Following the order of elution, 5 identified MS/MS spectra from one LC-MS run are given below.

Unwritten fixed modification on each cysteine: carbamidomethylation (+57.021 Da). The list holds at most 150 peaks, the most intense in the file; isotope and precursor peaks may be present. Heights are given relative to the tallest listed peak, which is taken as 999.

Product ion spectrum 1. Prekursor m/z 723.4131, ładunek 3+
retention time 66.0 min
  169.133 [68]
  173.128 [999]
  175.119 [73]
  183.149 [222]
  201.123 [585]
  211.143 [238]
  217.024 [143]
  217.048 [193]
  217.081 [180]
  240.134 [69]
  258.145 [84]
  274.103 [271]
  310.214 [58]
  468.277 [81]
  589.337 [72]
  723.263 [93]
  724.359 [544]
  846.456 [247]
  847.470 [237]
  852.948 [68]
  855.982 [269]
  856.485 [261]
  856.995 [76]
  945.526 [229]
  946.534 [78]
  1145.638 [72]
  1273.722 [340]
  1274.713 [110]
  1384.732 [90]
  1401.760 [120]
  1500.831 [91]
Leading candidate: TVVGTPIVQGATVVGTVEKQGK, 0.90
Intensity explained: 69%; Species: Streptococcus mutans; Residues the ladder does not order: T1-V2, V3-T5, P6-I7, G10-A11, T12-V13, G15-V17, E18-K22
Peaks accounted for: a2 173.128; internal-PI-CO 183.149; b2 201.123; internal-PI 211.143; internal-EK-H2O 240.134; internal-EK 258.145; y5 589.337; y8 846.456; y17-NH3 2+ 847.470; y17 2+ 855.982; y17 2+ isotope 856.485; y9 945.526; y9 isotope 946.534; y11 1145.638; y13 1273.722; y14-NH3 1384.732; y14 1401.760; y15 1500.831

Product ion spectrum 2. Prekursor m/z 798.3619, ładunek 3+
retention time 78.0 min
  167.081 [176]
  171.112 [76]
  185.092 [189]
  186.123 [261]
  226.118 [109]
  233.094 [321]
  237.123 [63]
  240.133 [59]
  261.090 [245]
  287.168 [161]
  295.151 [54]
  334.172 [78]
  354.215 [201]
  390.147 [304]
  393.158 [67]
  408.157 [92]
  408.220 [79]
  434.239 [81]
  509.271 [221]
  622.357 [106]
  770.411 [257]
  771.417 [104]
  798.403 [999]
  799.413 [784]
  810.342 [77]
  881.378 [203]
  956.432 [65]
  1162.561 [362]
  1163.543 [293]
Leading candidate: EMFMNPQKQETEDYITGKFG, 0.90
Intensity explained: 32%; Species: Streptococcus mutans; Residues the ladder does not order: E1-M2, M4-Y14, G17-G20
Peaks accounted for: a2 233.094; b2 261.090; internal-TGK 287.168; y3-NH3 334.172; internal-PQK 354.215; b3-H2O 390.147; internal-FMN 393.158; b3 408.157; y4 408.220; internal-TGKF 434.239; y5 509.271; y6 622.357

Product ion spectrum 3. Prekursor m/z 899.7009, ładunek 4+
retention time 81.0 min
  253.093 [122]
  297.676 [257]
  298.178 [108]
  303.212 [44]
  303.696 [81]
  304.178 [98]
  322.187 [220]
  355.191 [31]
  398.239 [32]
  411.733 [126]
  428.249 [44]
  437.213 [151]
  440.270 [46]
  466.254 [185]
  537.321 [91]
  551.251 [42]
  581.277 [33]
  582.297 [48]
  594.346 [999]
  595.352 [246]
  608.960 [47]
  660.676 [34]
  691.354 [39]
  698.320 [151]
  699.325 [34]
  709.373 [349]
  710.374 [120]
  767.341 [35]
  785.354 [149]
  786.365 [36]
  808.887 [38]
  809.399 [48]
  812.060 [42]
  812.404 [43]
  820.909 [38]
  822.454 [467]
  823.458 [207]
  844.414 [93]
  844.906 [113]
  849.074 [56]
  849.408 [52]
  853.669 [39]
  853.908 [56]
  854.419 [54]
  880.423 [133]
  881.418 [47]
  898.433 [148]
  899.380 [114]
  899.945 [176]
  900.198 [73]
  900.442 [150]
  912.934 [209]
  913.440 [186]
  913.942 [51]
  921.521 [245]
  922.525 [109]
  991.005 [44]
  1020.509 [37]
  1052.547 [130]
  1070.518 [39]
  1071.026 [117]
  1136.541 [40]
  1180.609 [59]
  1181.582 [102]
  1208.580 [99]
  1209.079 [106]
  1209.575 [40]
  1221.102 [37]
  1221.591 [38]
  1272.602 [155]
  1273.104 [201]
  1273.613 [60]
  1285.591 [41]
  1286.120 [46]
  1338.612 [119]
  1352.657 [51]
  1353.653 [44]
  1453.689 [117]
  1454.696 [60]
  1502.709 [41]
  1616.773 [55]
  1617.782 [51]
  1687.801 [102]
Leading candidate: ALHDNFSIKEGLMTTIHAYTGDQMVLDGPHRK, 0.99
Intensity explained: 77%; Species: Streptococcus mutans; Residues the ladder does not order: A1-L2, I8-E10, G11-M13, T14-I16, G21-D22, R31-K32
Peaks accounted for: internal-HD 253.093; y5 2+ 297.676; y5 2+ isotope 298.178; y2 303.212; b3-H2O 304.178; b3 322.187; y6 2+ 355.191; y7 2+ 411.733; internal-IKEG 428.249; b4 437.213; y3 440.270; y4 537.321; b5 551.251; y10-NH3 2+ 582.297; y5 594.346; y5 isotope 595.352; y16 3+ 608.960; b18 3+ 660.676; y6-H2O 691.354; b6 698.320; b6 isotope 699.325; y6 709.373; y6 isotope 710.374; b7-H2O 767.341; b7 785.354; y14 2+ 808.887; b15-H2O 2+ 820.909; y7 822.454; y7 isotope 823.458; y15 2+ 844.414; y30 4+ 853.669; b8-H2O 880.423; b8-H2O isotope 881.418; y16 2+ 912.934; y16 2+ isotope 913.440; y16 2+ 2nd isotope 913.942; y8 921.521; y8 isotope 922.525; b28 3+ 1020.509; y9 1052.547; y19 2+ 1070.518; y10 1180.609; b22 2+ 1208.580; b22 2+ isotope 1209.079; b22 2+ 2nd isotope 1209.575; y22 2+ 1221.102; b23 2+ 1272.602; b23 2+ isotope 1273.104; b23 2+ 2nd isotope 1273.613; y12 1352.657; y12 isotope 1353.653; y13 1453.689; y13 isotope 1454.696; y14 1616.773; y14 isotope 1617.782; y15 1687.801

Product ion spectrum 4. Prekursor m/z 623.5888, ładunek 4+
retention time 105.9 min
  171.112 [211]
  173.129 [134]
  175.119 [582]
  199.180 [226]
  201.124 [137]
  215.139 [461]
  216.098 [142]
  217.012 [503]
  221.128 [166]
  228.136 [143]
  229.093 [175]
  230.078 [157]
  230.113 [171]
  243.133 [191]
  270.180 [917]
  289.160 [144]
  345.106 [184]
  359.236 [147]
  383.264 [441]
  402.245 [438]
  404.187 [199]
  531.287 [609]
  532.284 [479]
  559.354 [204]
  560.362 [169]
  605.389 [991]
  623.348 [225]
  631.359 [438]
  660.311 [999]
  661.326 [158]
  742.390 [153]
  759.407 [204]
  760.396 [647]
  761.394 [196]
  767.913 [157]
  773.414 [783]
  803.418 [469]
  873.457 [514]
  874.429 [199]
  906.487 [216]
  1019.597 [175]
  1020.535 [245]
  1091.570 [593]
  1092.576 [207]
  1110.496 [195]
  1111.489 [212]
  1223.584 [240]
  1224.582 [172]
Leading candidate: GVLIITDKHEEVAEAILEELNR, 0.90
Intensity explained: 29%; Species: Streptococcus mutans; Residues the ladder does not order: G1-L3, I5-E14, L17-E18
Peaks accounted for: y1 175.119; b3 270.180; y2 289.160; b4 383.264; y3 402.245; y4 531.287; b14 2+ 767.913; y6 773.414; b15 2+ 803.418

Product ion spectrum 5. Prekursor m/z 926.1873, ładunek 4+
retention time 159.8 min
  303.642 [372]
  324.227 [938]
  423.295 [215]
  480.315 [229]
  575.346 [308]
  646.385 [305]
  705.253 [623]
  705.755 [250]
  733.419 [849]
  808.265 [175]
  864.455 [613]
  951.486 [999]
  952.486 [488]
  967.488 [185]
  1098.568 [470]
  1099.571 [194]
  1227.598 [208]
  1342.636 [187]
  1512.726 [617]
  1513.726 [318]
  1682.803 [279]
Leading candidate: WAGM(+15.99)CGEM(+15.99)AGDQTAVPLLVGIGLDEFSMSATSVLR, 0.90
Intensity explained: 81%; Species: Streptococcus mutans; Residues the ladder does not order: W1-E7, M8-I21, G22-L23, T31-R35
Peaks accounted for: internal-PLL 324.227; internal-VPLL 423.295; internal-PLLVG 480.315; y5 575.346; y6 646.385; y7 733.419; b7 808.265; y8 864.455; y9 951.486; y9 isotope 952.486; y10 1098.568; y10 isotope 1099.571; y11 1227.598; y12 1342.636; y14 1512.726; y14 isotope 1513.726

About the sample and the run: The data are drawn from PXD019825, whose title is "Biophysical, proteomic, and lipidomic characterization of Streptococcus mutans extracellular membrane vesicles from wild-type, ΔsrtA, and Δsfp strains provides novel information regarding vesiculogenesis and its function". Taxonomy: Streptococcus mutans serotype C. Conditions of this sample: material: cytoplasmic membrane; medium: Terleckyj defined medium; genotype: srtA deletion. The digest was prepared with trypsin. Recorded on Q Exactive HF.